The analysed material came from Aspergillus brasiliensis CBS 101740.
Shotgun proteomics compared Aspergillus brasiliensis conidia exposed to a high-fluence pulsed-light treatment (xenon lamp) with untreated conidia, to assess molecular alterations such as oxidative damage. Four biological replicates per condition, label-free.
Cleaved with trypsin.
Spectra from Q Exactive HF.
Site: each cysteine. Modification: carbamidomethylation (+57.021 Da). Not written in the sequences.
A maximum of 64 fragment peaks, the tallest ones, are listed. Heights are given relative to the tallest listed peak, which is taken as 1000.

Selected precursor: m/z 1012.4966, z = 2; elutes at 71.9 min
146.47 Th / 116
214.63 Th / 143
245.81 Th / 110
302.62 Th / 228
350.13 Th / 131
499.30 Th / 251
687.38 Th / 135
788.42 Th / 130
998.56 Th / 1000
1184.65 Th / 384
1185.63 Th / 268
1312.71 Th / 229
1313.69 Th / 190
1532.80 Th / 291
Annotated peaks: 998.56 = y9+, 1184.65 = y10+, 1532.80 = y13+, 499.30 = y4+, 1312.71 = y11+, 687.38 = y6+, 788.42 = y7+
Proposed peptide: FSDAAGYQWPLTSTPNRL
Match probability: 90%
Mods: none
Molecular formula: C92H134N24O28
Calculated mass: 2022.9799 Da
Error: -0.6 ppm
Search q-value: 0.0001
From protein: Glucose-6-phosphate 1-dehydrogenase (ASPBRDRAFT_37954, A0A1L9UVB2)
Taxon: Aspergillus brasiliensis
Measured neutral mass: 2022.979 Da
Order taken from the database: F1-A5, G6-Y7, P10-L11, S13-T14, P15-L18